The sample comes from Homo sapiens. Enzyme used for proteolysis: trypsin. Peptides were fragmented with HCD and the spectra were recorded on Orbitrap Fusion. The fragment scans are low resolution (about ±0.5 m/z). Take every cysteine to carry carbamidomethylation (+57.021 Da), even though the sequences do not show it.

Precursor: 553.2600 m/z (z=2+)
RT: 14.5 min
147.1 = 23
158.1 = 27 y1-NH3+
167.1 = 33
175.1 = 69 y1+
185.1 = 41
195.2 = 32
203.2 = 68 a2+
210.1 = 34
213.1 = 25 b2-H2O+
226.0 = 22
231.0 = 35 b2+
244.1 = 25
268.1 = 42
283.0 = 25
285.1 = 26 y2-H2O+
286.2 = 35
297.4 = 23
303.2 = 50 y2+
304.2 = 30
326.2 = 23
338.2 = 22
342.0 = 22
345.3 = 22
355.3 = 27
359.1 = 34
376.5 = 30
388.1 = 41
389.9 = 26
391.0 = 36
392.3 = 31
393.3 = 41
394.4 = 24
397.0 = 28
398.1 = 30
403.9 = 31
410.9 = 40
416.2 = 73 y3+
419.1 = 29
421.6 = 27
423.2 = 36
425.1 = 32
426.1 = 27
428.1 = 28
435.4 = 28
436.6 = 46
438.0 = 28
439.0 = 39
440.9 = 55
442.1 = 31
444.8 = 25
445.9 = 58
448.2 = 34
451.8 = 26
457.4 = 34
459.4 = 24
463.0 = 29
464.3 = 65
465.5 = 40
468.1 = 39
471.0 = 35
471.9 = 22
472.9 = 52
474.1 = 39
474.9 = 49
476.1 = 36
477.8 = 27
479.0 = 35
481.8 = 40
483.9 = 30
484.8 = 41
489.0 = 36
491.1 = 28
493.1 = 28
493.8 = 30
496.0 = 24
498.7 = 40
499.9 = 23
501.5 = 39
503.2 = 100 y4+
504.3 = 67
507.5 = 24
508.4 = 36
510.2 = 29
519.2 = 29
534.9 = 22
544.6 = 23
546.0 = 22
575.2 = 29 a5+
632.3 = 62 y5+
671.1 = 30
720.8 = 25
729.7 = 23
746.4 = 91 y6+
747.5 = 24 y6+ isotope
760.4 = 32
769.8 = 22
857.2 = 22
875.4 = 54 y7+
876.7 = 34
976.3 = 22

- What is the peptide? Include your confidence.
  ETENESLQR
ID confidence: confident, 99%

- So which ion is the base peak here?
  Peak m/z 503.2 -> y4+: the last 4 residues (SLQR), charge 1+.

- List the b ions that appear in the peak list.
  b2.

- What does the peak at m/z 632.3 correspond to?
  The ion y5+ gives the peak at m/z 632.3; it corresponds to the last 5 residues (ESLQR), charge 1+.

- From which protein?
  Protein Daple (CCDC88C, Q9P219), residues 1147 to 1155.